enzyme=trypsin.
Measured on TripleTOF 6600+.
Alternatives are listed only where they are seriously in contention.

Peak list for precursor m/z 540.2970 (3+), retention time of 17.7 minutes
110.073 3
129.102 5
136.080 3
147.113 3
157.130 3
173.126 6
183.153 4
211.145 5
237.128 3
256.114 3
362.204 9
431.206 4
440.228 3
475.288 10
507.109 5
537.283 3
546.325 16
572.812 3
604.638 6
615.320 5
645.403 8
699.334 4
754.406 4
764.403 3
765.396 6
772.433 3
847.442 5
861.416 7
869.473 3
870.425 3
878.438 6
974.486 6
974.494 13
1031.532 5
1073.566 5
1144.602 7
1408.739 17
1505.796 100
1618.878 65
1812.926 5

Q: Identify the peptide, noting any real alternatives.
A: LPYRLESDVAISQK, probability 99%

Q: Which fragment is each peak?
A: 147.113 = y1, 362.204 = y3, 475.288 = y4, 546.325 = y5, 645.403 = y6, 847.442 = y8, 1408.739 = y12, 1505.796 = y13, 211.145 = b2, 772.433 = b6, 974.494 = b8, 1073.566 = b9, 537.283 = b9^2+, 1144.602 = b10, 572.812 = b10^2+, 129.102 = y1-H2O, 1618.878 = p

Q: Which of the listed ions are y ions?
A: y1, y3, y4, y5, y6, y8, y12 and y13.

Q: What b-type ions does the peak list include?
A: b2, b6, b8, b9 and b10.

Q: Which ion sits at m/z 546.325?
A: m/z 546.325 is labelled y5, which refers to the last 5 residues (AISQK), charge 1+.

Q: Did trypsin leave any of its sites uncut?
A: 1: after R4.